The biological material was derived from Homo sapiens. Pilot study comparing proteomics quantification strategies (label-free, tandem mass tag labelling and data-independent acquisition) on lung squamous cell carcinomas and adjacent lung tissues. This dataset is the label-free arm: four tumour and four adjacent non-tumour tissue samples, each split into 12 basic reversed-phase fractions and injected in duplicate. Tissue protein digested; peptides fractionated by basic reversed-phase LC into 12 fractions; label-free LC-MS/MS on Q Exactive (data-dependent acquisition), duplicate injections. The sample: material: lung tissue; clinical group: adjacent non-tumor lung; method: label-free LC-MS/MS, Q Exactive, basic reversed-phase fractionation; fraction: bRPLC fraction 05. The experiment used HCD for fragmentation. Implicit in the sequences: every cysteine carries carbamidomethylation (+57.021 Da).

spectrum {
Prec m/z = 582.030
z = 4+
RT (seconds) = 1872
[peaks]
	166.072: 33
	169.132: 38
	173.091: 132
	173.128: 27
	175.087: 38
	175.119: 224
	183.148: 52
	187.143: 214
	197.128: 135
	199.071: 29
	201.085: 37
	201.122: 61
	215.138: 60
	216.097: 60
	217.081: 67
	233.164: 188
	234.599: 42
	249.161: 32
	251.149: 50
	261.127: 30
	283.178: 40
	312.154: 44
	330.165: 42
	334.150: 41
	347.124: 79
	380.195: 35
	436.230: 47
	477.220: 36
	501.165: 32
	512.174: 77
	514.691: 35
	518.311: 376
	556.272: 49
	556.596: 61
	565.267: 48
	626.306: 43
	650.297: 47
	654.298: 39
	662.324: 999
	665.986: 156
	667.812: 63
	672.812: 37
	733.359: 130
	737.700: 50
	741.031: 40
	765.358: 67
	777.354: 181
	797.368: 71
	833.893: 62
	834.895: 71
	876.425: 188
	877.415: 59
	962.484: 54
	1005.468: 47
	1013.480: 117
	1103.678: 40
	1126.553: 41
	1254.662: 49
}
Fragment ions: 175.12 -> y1 | 436.23 -> y3 | 565.27 -> y4 | 662.32 -> y5 | 777.35 -> y6 | 876.43 -> y7 | 1013.48 -> y8 | 1126.55 -> y9 | 1254.66 -> y10 | 765.36 -> y12^2 | 833.89 -> y13^2 | 556.27 -> y13^3 | 665.99 -> y16^3 | 217.08 -> b2 | 330.17 -> b3 | 199.07 -> b2-H2O | 312.15 -> b3-H2O | 173.13 -> internal LS-CO | 201.12 -> internal LS | 251.15 -> internal LH | 380.20 -> internal ELH
Peptide call: SQ(+0.98)LSELHCDKLHVDPENFR - 0.98
PTMs: deamidation on Q2
Elemental formula: C99H153N29O34S
Calculated mass: 2324.0855 Da
Share of listed intensity explained: 49%
Backbone bonds with an ion: 13 of 18
Source protein: Hemoglobin subunit delta (HBD, P02042)
Position in protein: 87-105
Protein's organism: Homo sapiens
Order not shown by the fragments: S1-Q2, S4-L6, C8-D9, N17-F18